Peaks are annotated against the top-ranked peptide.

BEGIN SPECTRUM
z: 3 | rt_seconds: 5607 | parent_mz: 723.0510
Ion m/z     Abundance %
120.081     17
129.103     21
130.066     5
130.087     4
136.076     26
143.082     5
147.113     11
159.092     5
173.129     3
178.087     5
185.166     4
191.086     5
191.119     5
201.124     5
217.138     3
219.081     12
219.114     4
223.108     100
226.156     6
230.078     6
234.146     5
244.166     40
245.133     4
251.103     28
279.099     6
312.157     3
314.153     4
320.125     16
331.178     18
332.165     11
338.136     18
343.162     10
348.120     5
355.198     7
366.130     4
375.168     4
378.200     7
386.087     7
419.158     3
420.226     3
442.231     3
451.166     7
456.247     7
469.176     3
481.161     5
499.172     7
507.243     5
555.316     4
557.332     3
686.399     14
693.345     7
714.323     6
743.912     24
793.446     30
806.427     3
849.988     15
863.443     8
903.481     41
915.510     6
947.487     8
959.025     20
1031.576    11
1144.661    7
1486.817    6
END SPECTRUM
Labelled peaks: {"y1": 147.113, "y2": 234.146, "y4": 378.200, "y5": 507.243, "y7": 693.345, "y8": 806.427, "y9": 903.481, "y10": 1031.576, "y11": 1144.661, "y13^2": 686.399, "y14": 1486.817, "y14^2": 743.912, "y15^2": 793.446, "y16^2": 849.988, "y17^2": 915.510, "y18^2": 959.025, "b2": 251.103, "b3": 338.136, "b4": 469.176, "y1-H2O": 129.103, "y1-NH3": 130.087, "b3-H2O": 320.125, "b4-H2O": 451.166, "a2": 223.108, "internal-IS-CO": 173.129, "internal-SM-CO": 191.086, "internal-IS": 201.124, "internal-MI-CO": 217.138, "internal-SM": 219.081, "internal-KP": 226.156, "internal-N(+0.98)N": 230.078, "internal-MI": 245.133, "internal-SMI-H2O": 314.153, "internal-SMI": 332.165, "internal-N(+0.98)NL": 343.162, "internal-IVN(+0.98)N": 442.231, "internal-N(+0.98)NLL": 456.247, "imm. Y": 136.076}
Sequence: SYSMIVN(+0.98)NLLKPISVEGSSK
Confidence: very likely
Other possibilities: SYSMIVNN(+0.98)LLKPISVEGSSK [long shot]
Modified residues: deamidation on N7
Elemental formula: C95H159N23O32S
Precursor error: +3.2 ppm
Backbone bonds with an ion: 15 of 19
From protein: Calcyclin-binding protein (CACYBP, Q9HB71)
Neutral mass: 2166.131 Da

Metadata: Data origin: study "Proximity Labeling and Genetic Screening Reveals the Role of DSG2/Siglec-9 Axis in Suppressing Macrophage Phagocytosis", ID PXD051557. The sample was taken from Homo sapiens. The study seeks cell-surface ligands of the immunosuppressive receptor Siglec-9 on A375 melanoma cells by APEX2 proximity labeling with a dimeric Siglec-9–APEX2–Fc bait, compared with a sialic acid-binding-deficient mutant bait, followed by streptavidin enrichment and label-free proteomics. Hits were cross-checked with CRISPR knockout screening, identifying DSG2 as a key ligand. Experimental condition: strain: A375 melanoma cell line; material: cells; extract: streptavidin enrichment of biotinylated proteins. Digest: trypsin. Measured on Q Exactive (HCD).